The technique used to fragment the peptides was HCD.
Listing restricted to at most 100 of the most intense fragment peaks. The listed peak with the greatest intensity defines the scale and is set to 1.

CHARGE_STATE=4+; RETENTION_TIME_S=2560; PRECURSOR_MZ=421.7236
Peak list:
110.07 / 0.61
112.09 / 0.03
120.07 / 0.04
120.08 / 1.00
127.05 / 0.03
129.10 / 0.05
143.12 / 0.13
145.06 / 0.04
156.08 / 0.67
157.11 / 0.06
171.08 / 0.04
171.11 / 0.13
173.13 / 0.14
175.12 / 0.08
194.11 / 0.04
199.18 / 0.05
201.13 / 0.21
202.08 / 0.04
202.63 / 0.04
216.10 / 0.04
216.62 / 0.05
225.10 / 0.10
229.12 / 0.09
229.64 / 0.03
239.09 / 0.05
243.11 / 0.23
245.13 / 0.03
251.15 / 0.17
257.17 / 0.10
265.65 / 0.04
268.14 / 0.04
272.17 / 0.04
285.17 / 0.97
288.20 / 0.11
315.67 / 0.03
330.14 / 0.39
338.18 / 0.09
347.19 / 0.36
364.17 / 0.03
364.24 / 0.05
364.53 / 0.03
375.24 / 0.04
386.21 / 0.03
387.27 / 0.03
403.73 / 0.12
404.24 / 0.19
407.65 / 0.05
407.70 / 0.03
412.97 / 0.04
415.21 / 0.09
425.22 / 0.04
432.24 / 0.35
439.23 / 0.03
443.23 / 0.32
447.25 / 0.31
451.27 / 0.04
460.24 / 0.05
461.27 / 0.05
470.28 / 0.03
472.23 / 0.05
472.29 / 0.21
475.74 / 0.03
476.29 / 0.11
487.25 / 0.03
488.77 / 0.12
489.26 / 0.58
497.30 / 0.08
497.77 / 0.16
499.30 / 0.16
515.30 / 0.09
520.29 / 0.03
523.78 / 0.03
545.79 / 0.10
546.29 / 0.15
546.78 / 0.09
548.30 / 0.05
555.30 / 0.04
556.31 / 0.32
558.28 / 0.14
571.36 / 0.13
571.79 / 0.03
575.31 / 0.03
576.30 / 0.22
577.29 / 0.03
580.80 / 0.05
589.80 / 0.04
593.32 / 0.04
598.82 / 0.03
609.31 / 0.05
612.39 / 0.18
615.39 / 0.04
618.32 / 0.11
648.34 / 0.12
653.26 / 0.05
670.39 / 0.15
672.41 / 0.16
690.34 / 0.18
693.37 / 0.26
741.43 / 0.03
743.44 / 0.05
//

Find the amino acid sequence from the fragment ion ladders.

The uncharged mass of the precursor at m/z 421.7236 (4+) is 1682.865 Da.

From the C-terminus, the y series, with water plus one proton (19.018) as its origin:
y1 156.08: +137.06 = H
y2 243.11: +87.03 = S
y3 330.14: +87.03 = S
y4 443.23: +113.09 = L/I
y5 556.31: +113.08 = L/I
y6 693.37: +137.06 = H
From the end of the y ladder to the whole peptide (MH+): 990.50 = a stretch of undetermined residues

Beginning at a proton (1.007), read the b ions from the N-terminus:
b2 285.17: +284.16 = a gap that fits Q + R (order open)
b3 432.24: +147.07 = F
b4 489.26: +57.02 = G
b5 576.30: +87.04 = S
b6 690.34: +114.04 = N

Given the precursor mass, the b ion at 690.34 and the y ion at 693.37 break bonds that are 301.17 apart: a stretch of undetermined residues

Combined: [284.16 Da]FGSN[301.17 Da]HLLSSH. These steps give only the mass of each gap. L = Leu or Ile.

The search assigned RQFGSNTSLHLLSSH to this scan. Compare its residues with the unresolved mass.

The gap of 284.16 is RQ, calculated 284.160.
The gap of 301.17 is TSL, calculated 301.164.
Peptide mass: 1682.849 Da (calculated).

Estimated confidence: confident
Peaks accounted for: 110.07 [imm. H], 112.09 [imm. R-NH3], 120.08 [imm. F], 127.05 [int(GS-H2O)], 145.06 [int(GS)], 156.08 [y1], 173.13 [int(SL-CO)], 201.13 [int(SL)], 202.08 [int(SN)], 216.10 [int(NT)], 216.62 [b3++], 225.10 [y2-H2O], 243.11 [y2], 245.13 [b4++], 251.15 [int(LH)], 257.17 [a2], 268.14 [b2-NH3], 285.17 [b2], 330.14 [y3], 338.18 [y6-H2O++], 347.19 [y6++], 364.24 [int(LHL)], 403.73 [y7++], 404.24 [a3], 415.21 [b3-NH3], 425.22 [y4-H2O], 432.24 [b3], 439.23 [int(TSLH)], 443.23 [y4], 447.25 [y8++], 451.27 [int(SLHL)], 461.27 [a4], 472.23 [b4-NH3], 487.25 [b9-H2O++], 488.77 [y9-H2O++], 489.26 [b4], 497.77 [y9++], 545.79 [y10-H2O++], 546.29 [y10-NH3++], 548.30 [a5], 556.31 [y5], 558.28 [b5-H2O], 576.30 [b5], 589.80 [y11-NH3++], 618.32 [y12-NH3++], 690.34 [b6], 693.37 [y6]